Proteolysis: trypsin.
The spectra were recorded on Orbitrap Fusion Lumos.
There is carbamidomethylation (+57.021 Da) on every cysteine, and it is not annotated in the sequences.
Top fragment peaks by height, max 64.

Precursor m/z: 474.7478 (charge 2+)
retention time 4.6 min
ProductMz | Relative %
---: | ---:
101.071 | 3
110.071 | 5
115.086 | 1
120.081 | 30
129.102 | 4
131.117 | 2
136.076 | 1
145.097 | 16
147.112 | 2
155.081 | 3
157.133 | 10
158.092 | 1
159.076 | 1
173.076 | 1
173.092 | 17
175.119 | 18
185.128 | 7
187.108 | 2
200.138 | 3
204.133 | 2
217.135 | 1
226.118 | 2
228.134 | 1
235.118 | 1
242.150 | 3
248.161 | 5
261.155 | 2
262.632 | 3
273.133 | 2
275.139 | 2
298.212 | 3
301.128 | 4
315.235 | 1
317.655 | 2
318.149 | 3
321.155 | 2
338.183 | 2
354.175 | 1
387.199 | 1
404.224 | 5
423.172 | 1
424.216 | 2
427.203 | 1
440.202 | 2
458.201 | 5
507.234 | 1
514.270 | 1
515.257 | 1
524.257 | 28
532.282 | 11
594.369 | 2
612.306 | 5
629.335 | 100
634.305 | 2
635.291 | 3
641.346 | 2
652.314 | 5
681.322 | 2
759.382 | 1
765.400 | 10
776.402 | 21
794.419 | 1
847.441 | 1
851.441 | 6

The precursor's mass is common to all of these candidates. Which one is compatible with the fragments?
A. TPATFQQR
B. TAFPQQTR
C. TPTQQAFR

Choose B, TAFPQQTR. Matched b and y ion counts: 3 for A, 7 for B and 3 for C.

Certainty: very strong
Explained peaks:
629.335: y5+
120.081: F immonium
776.402: y6+
175.119: y1+
173.092: b2+
145.097: a2+
532.282: y4+
612.306: y5-NH3+
404.224: y3+
101.071: Q immonium
155.081: b2-H2O+
226.118: PQ internal
354.175: PQQ internal
847.441: y7+
759.382: y6-NH3+
387.199: y3-NH3+
158.092: y1-NH3+
515.257: y4-NH3+
514.270: y4-H2O+